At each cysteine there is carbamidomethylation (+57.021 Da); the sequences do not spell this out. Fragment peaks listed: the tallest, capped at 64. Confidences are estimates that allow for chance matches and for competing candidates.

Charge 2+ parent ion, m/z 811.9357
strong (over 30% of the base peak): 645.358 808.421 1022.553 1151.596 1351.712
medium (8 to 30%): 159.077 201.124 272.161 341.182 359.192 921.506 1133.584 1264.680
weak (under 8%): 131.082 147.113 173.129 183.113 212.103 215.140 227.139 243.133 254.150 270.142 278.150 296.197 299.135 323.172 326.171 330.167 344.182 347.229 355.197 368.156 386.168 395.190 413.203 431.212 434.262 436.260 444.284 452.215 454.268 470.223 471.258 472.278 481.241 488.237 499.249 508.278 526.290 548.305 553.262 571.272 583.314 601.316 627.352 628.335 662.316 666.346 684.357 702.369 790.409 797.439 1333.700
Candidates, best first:
* SAISLETLYPNSSLK 99%
Molecular formula: C72H119N17O25 | Calculated mass: 1621.8563 Da | From protein: Large ribosomal subunit protein mL62 (LOC113492242, A0A7E5VAW8) | Precursor neutral mass: 1621.857 Da
Ion assignments:
mz,ion
131.08,a2
147.11,y1
159.08,b2
173.13,int. IS-CO
183.11,int. IS-H2O
201.12,int. IS
212.10,int. PN
215.14,int. TL
243.13,int. LE
254.15,b3-H2O
272.16,b3
299.14,int. PNS
326.17,int. LET-H2O
330.17,int. SLE
341.18,b4-H2O
344.18,int. LET
347.23,y3
359.19,b4
386.17,int. PNSS
431.21,int. SLET
434.26,y4
444.28,a5
454.27,b5-H2O
472.28,b5
499.25,int. PNSSL
548.31,y5
583.31,b6-H2O
601.32,b6
627.35,y6-H2O
628.34,y6-NH3
645.36,y6
684.36,b7-H2O
702.37,b7
790.41,y7-H2O
797.44,b8-H2O
808.42,y7
921.51,y8
1022.55,y9
1133.58,y10-H2O
1151.60,y10
1264.68,y11
1333.70,y12-H2O
1351.71,y12

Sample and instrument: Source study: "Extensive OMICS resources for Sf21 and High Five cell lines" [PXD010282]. The study covers Spodoptera frugiperda and Trichoplusia ni. Peptides were generated by digestion with trypsin. The peak lists were processed by MaxQuant, which moves fragments of known charge to their 1+ m/z.